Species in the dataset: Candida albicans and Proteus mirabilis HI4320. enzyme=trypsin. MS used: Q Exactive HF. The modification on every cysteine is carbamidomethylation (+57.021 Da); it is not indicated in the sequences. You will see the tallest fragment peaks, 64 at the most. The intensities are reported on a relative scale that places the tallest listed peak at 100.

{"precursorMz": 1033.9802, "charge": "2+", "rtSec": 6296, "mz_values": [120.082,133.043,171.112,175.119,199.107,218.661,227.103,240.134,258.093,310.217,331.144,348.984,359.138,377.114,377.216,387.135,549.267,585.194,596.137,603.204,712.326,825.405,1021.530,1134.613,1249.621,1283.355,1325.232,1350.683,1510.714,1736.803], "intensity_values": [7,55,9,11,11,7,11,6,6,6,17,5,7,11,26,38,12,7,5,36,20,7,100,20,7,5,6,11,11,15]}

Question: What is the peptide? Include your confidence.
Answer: VACPECTDIPVIYGDTTR (99%)

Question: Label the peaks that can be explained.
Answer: 175.119: y1; 377.216: y3; 549.267: y5; 712.326: y6; 825.405: y7; 1021.530: y9; 1134.613: y10; 1249.621: y11; 1350.683: y12; 1510.714: y13; 1736.803: y15; 171.112: b2; 331.144: b3; 199.107: int(PE-CO); 227.103: int(PE); 377.114: int(CTD); 387.135: int(CPE); 603.204: int(PECTD); 133.043: imm C(cam)

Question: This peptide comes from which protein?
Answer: Penicillin-binding protein 1A (mrcA, B4F031, Proteus mirabilis), residues 611 to 628.